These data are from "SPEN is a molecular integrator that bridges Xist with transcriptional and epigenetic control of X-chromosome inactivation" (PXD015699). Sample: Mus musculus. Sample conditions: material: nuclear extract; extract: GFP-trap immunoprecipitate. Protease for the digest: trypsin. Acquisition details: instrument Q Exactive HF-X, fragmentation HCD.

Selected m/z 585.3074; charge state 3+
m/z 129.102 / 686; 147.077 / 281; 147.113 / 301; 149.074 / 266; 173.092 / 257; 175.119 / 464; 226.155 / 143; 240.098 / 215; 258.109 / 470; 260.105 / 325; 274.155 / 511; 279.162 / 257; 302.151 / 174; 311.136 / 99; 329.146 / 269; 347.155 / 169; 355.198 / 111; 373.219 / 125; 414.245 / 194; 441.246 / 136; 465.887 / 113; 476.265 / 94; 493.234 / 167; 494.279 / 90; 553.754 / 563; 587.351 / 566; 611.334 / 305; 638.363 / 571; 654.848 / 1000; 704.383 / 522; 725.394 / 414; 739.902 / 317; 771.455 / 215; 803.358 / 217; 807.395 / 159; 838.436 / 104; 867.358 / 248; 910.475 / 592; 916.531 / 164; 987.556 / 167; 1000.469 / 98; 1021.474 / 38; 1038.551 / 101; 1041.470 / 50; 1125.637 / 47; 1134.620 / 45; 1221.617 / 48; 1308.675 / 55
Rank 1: SSTAVSSFANSKPGSAKK (prob. 0.99)
PTMs: none | Formula: C74H124N22O27 | Calculated mass: 1752.9006 Da | Precursor error: -0.1 ppm | Share of listed intensity explained: 43% | Protein: Cullin-4B (Cul4b, A2A432) | Species: Mus musculus | Neutral mass: 1752.900 Da
Ions assigned:
  147.113 y1
  587.351 y6
  987.556 y10
  494.279 y10^2+
  1134.620 y11
  611.334 y12^2+
  1308.675 y13
  654.848 y13^2+
  704.383 y14^2+
  739.902 y15^2+
  347.155 b4
  129.102 y1-H2O
  258.109 b3-H2O
  329.146 b4-H2O
  147.077 a2
  441.246 internal PGSAK